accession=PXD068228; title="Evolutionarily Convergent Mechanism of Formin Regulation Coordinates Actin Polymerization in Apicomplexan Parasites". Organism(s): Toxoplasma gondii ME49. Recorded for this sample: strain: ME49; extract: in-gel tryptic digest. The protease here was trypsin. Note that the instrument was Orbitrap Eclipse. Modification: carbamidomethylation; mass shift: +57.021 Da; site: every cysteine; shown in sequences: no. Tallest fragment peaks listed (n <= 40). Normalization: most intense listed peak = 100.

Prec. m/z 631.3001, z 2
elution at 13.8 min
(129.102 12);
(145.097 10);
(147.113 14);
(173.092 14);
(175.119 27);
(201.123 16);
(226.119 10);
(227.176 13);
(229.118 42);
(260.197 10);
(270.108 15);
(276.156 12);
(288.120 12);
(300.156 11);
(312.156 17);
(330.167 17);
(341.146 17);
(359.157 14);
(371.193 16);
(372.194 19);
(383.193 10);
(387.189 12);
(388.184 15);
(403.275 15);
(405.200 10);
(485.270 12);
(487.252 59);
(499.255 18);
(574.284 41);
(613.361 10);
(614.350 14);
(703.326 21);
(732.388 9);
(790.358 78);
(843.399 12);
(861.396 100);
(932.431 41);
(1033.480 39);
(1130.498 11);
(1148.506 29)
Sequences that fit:
1. IDTAASESPQDK [0.99]
Mods: none
Molecular formula: C51H84N14O23
Theoretical neutral mass: 1260.5834 Da
Precursor mass error: +1.8 ppm
Intensity explained: 73%
Backbone bonds with an ion: 9 of 11
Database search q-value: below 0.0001
Protein match: PLU-1 family protein (TGME49_253750, S8F7G4)
Species: Toxoplasma gondii
Observed mass: 1260.586 Da
Residues whose order the peaks leave open: P9-D11
Peak annotations: y1 = 147.113, y4 = 487.252, y5 = 574.284, y6 = 703.326, y7 = 790.358, y8 = 861.396, y9 = 932.431, y10 = 1033.480, y11 = 1148.506, b2 = 229.118, b3 = 330.167, y1-H2O = 129.102, y11-H2O = 1130.498, b3-H2O = 312.156, b4-H2O = 383.193, a2 = 201.123, TA-CO internal = 145.097, TA internal = 173.092, PQ internal = 226.119, DTA-H2O internal = 270.108, DTA internal = 288.120, PQD internal = 341.146, DTAA internal = 359.157